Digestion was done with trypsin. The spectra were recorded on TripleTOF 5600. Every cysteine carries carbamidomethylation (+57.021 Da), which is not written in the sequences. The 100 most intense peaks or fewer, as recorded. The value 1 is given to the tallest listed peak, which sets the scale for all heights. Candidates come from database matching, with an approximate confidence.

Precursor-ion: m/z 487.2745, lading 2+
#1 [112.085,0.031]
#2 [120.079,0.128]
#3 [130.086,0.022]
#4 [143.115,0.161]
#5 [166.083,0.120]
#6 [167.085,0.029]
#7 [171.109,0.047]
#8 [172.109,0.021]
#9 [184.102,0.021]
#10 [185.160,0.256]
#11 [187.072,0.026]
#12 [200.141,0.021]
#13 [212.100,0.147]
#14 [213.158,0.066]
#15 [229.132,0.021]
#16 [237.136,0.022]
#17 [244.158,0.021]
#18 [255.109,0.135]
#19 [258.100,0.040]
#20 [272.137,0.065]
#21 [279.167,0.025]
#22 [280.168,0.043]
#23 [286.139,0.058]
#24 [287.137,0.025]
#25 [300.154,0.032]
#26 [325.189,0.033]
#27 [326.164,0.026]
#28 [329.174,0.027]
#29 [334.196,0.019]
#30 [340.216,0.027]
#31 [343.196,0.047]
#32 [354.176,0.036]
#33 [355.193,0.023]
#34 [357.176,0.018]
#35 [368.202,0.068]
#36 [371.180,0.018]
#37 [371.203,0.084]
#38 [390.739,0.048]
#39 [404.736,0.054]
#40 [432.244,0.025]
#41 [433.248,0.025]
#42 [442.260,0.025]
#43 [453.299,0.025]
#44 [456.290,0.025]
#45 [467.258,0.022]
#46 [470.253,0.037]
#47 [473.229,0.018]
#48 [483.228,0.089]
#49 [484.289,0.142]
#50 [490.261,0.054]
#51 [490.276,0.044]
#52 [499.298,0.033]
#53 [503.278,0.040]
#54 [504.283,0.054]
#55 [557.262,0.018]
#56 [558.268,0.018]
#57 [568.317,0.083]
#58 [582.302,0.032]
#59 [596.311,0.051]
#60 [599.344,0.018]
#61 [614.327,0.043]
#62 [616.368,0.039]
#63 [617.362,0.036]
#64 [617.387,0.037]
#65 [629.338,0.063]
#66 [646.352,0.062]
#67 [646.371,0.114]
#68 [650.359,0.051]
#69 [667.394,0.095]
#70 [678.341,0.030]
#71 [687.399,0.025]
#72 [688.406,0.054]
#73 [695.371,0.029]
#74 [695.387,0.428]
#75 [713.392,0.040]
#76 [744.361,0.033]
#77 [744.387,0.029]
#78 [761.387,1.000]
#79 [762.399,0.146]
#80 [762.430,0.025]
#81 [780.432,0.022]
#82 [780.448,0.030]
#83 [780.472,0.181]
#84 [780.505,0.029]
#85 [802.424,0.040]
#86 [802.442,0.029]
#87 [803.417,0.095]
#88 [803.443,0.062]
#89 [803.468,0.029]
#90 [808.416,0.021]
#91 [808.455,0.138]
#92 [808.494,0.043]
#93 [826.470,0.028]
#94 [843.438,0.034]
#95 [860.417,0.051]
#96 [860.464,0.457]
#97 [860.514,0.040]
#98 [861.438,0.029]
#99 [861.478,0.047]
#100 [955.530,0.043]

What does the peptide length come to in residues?
8 residues.

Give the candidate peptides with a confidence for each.
IVDRPNLF (secure)

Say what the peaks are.
imm(R-NH3) (112.085); imm(F) (120.079); y1 (166.083); y1 isotope (167.085); a2 (185.160); internal PN (212.100); b2 (213.158); internal DR (272.137); y2 (279.167); internal PNL (325.189); internal RPN (368.202); internal VDR (371.203); b7 2+ (404.736); a4 (456.290); b4-NH3 (467.258); y4-NH3 (473.229); internal DRPN (483.228); b4 (484.289); y4 (490.261); y5-NH3 (629.338); y5 (646.371); b6-NH3 (678.341); b6 (695.387); y6-NH3 (744.361); y6 (761.387); y6 isotope (762.399); a7 (780.472); b7 (808.455); y7-NH3 (843.438); y7 (860.464); y7 isotope (861.478)

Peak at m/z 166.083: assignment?
Peak m/z 166.083 -> y1: the last residue (F), charge 1+.

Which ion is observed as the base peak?
Peak at m/z 761.387, assigned y6: the last 6 residues (DRPNLF), charge 1+.